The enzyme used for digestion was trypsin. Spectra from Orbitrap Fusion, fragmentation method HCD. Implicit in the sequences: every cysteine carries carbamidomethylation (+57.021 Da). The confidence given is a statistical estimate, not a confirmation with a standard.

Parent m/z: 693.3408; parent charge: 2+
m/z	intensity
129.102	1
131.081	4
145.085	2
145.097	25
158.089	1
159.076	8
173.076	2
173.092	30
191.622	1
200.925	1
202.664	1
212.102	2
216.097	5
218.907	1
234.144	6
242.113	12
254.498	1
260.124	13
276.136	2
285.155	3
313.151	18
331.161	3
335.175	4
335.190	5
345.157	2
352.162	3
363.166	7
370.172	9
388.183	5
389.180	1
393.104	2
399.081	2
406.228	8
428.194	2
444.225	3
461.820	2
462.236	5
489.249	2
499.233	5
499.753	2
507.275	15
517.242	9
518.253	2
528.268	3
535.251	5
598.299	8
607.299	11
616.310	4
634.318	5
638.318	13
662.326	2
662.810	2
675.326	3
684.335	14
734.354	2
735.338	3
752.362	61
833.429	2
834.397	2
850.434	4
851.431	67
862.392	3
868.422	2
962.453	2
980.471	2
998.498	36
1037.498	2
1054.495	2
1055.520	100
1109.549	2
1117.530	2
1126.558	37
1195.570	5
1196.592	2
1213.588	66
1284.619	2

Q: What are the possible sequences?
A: {"TASAGFVNMTATSK": 0.99}

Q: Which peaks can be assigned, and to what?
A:
y(10) 1055.52
y(8) 851.43
y(12) 1213.59
y(7) 752.36
y(11) 1126.56
y(9) 998.50
b(2) 173.09
a(2) 145.10
b(4)-H2O 313.15
y(5) 507.28
prec-H2O^2 684.34
b(3) 260.12
y(6) 638.32
b(3)-H2O 242.11
y(12)^2 607.30
b(6)-H2O 517.24
b(5)-H2O 370.17
int(AS) 159.08
y(4) 406.23
y(12)-H2O^2 598.30
int(SAGF) 363.17
y(2) 234.14
b(6) 535.25
b(5) 388.18
int(SAG) 216.10
y(12)-H2O 1195.57
y(3) 335.19
b(7) 634.32
b(7)-H2O 616.31
int(AS-CO) 131.08
b(4) 331.16
y(7)-NH3 735.34
y(10)^2 528.27
int(VNM) 345.16
y(9)^2 499.75
y(13) 1284.62
y(8)-H2O 833.43
y(10)-H2O 1037.50
y(7)-H2O 734.35
int(AGF) 276.14
b(10)-H2O 962.45
y(8)-NH3 834.40
y(1)-H2O 129.10

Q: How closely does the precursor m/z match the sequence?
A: theoretical_mz=693.3401; error=+1.0 ppm.

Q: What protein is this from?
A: 3-oxoacyl-[acyl-carrier-protein] synthase 2 (fabF2, A0A0D8FRM2), residues 191 to 204.